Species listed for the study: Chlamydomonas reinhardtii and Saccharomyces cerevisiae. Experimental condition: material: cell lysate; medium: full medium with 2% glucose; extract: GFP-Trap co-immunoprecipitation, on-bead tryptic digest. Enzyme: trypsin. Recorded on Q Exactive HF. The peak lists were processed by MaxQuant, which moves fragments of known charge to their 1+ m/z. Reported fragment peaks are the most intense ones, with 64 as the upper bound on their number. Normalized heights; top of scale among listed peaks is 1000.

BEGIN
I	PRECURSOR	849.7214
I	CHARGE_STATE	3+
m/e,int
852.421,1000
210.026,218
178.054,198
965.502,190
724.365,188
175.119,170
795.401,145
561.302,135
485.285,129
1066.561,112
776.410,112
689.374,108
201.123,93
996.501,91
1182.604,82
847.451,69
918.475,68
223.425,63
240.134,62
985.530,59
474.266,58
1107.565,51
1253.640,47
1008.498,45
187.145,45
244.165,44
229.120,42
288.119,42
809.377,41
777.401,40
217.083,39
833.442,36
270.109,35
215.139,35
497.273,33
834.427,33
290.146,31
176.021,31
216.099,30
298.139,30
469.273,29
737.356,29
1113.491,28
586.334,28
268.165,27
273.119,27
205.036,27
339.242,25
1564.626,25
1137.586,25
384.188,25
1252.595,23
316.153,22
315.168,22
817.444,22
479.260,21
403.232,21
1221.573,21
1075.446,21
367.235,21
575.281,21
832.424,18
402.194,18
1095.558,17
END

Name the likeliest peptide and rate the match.
GTVGSIDNDM(+15.99)STTDATIGAYSALDR 99%

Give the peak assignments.
| m/z | ion |
|---|---|
| 175.12 | y1+ +R |
| 290.15 | y2+ +D |
| 403.23 | y3+ +L |
| 474.27 | y4+ +A |
| 561.30 | y5+ +S |
| 724.37 | y6+ +Y |
| 795.40 | y7+ +A |
| 852.42 | y8+ +G |
| 965.50 | y9+ +I |
| 1066.56 | y10+ +T |
| 1137.59 | y11+ +A |
| 1252.60 | y12+ +D |
| 315.17 | b4+ |
| 402.19 | b5+ +S |
| 273.12 | y2-NH3+ |
| 229.12 | y4-NH3++ |
| 777.40 | y7-H2O+ |
| 240.13 | b3-H2O+ |
| 384.19 | b5-H2O+ |
| 497.27 | b6-H2O+ |
| 1075.45 | b11-H2O+ |
| 1564.63 | b16-H2O+ |
| 187.15 | int(TI-CO) |
| 201.12 | int(TV) |
| 215.14 | int(TI) |
| 217.08 | int(TD) |
| 270.11 | int(TDA-H2O) |
| 288.12 | int(TDA) |
| 298.14 | int(SID-H2O) |
| 316.15 | int(SID) |

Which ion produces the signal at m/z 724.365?
At m/z 724.365 the ion is y6+, which denotes the last 6 residues (YSALDR), charge 1+.

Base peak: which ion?
The ion y8+ gives the peak at m/z 852.421; it corresponds to the last 8 residues (GAYSALDR), charge 1+.

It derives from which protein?
ATP-dependent 6-phosphofructokinase subunit beta (PFK2, P16862, Saccharomyces cerevisiae), residues 342 to 366.